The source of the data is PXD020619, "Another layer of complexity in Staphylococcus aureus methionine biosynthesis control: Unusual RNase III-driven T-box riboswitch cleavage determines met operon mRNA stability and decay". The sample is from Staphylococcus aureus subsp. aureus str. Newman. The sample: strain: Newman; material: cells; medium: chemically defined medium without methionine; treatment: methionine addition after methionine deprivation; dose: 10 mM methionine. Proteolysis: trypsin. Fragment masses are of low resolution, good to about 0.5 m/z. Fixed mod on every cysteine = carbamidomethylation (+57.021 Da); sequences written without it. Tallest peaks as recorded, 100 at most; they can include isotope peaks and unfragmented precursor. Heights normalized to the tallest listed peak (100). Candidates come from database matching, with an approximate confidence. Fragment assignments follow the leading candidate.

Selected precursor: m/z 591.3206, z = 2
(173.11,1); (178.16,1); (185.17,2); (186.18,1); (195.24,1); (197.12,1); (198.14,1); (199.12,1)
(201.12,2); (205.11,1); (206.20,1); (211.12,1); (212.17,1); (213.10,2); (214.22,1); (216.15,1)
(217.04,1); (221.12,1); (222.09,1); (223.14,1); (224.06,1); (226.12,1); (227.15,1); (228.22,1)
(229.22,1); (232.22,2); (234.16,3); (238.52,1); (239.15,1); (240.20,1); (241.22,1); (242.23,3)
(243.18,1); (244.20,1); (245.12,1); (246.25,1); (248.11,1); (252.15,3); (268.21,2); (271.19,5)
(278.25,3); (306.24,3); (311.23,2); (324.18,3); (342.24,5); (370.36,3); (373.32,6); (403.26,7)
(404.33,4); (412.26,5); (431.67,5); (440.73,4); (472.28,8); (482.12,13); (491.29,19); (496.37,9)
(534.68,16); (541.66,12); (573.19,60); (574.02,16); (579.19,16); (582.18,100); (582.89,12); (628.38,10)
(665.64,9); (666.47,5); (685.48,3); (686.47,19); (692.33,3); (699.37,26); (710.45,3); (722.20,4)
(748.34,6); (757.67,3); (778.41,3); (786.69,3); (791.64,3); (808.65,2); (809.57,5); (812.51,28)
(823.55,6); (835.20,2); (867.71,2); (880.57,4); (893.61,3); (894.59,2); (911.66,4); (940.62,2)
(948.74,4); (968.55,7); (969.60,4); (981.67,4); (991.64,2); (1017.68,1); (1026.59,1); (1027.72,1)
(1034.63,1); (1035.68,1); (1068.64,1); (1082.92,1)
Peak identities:
y2 +GR[+10.0083] 242.23
y3 +M 373.32
y4 +V 472.28
y6 +TL 686.47
y7 +H 823.55
y7^2 412.26
y8 +G 880.57
y9 +T 981.67
y9^2 491.29
y10^2 +S 534.68
b5 496.37
b7 +TL 710.45
b8 +V 809.57
b9 +M 940.62
b8-H2O 791.64
precursor-H2O^2 582.18
Candidates, best first: {"LSTGHTLVMGR[+10.0083]": "confident"}
Calculated monoisotopic mass: 1180.6262 Da; Precursor mass error: +0.4 ppm; Matched intensity: 38%; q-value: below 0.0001